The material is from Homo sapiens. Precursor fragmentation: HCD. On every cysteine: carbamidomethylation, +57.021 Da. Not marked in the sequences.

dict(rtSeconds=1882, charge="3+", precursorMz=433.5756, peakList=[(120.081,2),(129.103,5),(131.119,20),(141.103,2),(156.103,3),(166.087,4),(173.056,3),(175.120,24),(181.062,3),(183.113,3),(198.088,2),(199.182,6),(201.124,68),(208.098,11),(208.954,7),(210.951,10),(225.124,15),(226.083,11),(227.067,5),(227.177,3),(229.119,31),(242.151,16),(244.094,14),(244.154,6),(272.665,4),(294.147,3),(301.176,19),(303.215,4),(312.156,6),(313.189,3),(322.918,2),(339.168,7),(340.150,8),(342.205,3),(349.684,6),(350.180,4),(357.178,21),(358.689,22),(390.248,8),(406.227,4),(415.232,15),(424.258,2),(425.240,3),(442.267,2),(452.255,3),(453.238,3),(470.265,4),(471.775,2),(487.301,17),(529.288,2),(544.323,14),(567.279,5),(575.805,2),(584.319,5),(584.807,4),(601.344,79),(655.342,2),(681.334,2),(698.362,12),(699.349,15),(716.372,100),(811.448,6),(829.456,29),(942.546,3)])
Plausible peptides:
* IQDILN(deam)GGPSKR (0.99)
Calculated mass: 1297.6990 Da | Mass error: +4.6 ppm | Bond coverage: 10 of 11 | Organism: Homo sapiens | Order not shown by the fragments: I1-Q2
Peak labels: int(N(deam)G) (173.056), y1 (175.120), int(IL-CO) (199.182), int(DI-CO) (201.124), b2-NH3 (225.124), int(IL) (227.177), int(DI) (229.119), b2 (242.151), int(QD) (244.094), y4²⁺ (244.154), y5²⁺ (272.665), y6²⁺ (301.176), y2 (303.215), int(PSK) (313.189), b3-H2O (339.168), b3-NH3 (340.150), int(DIL) (342.205), y7-H2O²⁺ (349.684), y7-NH3²⁺ (350.180), b3 (357.178), y7²⁺ (358.689), y3 (390.248), y8-H2O²⁺ (406.227), y8²⁺ (415.232), a4 (442.267), b4-H2O (452.255), b4-NH3 (453.238), b4 (470.265), y9²⁺ (471.775), y4 (487.301), y10²⁺ (529.288), y5 (544.323), y6-NH3 (584.319), y11-NH3²⁺ (584.807), y6 (601.344), y7-NH3 (699.349), y7 (716.372), y8-H2O (811.448), y8 (829.456), y9 (942.546)